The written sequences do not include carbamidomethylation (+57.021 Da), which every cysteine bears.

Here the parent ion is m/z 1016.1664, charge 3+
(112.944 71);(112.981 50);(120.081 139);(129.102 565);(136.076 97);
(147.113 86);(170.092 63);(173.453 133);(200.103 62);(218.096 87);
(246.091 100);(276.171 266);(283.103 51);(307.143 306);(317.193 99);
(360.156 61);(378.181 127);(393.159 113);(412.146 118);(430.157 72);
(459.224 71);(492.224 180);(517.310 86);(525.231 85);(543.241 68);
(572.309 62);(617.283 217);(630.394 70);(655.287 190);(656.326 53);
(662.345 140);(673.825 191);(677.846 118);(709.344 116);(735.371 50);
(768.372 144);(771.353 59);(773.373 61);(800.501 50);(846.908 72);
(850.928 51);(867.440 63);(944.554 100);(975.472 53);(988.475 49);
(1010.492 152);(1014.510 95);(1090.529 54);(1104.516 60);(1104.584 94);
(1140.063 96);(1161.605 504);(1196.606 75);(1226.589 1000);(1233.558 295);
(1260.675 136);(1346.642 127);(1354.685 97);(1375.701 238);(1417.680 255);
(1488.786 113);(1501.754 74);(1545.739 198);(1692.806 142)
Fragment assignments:
- y1, 147.11
- y2, 307.14
- y3, 378.18
- y4, 492.22
- y5, 655.29
- y6, 768.37
- y7, 867.44
- y8, 1014.51
- y10, 1226.59
- y11, 1354.69
- y11^2, 677.85
- y12, 1501.75
- y14^2, 850.93
- b2, 246.09
- b3, 393.16
- b5, 662.35
- b8, 975.47
- b9, 1104.52
- b10, 1233.56
- b10^2, 617.28
- b11, 1346.64
- b11^2, 673.83
- b12, 1417.68
- b12^2, 709.34
- b13, 1545.74
- b13^2, 773.37
- b14, 1692.81
- b14^2, 846.91
- b18^2, 1090.53
- b19^2, 1140.06
- b20^2, 1196.61
- y1-H2O, 129.10
- a2, 218.10
- precursor-NH3^3, 1010.49
- internal AQ, 200.10
- internal FK, 276.17
- internal PDF, 360.16
- internal PDFV, 459.22
- internal PDFVL, 572.31
- internal PDFVLY, 735.37
- Imm-F, 120.08
- Imm-Y, 136.08
ID: NMFIRPSEEELAQFKPDFVLYNACK
How sure: high
Mods: only the fixed ones | Chemical formula: C138H208N34O40S2 | Calculated monoisotopic mass: 3045.4728 Da | Bonds covered: 19 of 24 | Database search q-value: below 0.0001 | Measured neutral mass: 3045.477 Da | Order not fixed by the main ion series: N1-M2, I4-R5, P6-E8, P16-D17

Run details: Species listed for the study: Sulfurospirillum multivorans and Sulfurospirillum cavolei NBRC 109482. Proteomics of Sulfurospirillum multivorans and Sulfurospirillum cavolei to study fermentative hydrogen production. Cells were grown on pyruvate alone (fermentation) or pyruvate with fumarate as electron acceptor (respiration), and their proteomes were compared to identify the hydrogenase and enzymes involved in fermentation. Experimental condition: material: cells; extract: crude extract, short SDS gel cleanup. Enzymatic digestion was performed using trypsin. Peptides were fragmented with HCD and the spectra were recorded on Orbitrap Fusion.